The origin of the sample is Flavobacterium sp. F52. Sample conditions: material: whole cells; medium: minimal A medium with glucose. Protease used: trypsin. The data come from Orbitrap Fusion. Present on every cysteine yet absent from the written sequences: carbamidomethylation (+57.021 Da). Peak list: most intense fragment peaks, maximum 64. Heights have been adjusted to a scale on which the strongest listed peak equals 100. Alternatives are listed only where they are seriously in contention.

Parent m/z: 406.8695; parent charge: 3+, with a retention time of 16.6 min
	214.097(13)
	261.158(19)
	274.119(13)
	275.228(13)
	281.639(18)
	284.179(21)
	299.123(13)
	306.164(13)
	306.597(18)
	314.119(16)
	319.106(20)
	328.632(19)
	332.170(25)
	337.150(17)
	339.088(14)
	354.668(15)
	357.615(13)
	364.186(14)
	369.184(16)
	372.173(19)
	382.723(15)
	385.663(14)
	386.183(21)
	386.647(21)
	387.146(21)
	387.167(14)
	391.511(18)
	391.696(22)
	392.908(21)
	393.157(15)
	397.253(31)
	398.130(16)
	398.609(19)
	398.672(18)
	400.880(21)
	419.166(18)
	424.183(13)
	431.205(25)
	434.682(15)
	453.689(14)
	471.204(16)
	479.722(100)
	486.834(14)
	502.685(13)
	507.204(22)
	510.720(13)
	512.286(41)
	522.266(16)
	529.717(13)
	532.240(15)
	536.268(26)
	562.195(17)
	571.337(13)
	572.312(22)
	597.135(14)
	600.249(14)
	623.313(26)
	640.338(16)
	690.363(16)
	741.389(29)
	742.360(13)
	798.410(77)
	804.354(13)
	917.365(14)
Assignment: FICGTQDIHK - 99%
Mods: only the fixed ones; Calculated monoisotopic mass: 1217.5863 Da; Precursor mass error: +0.3 ppm; Intensity explained: 31%; Bond coverage: 7 of 9; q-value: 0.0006; Observed mass: 1217.587 Da; Residues whose order the peaks leave open: I8-K10
Interpreted peaks: 261.158 -> b2; 319.106 -> internal-CGT; 397.253 -> y3; 471.204 -> y8-NH3^2+; 479.722 -> y8^2+; 512.286 -> y4; 536.268 -> y9^2+; 623.313 -> y5-NH3; 640.338 -> y5; 741.389 -> y6; 798.410 -> y7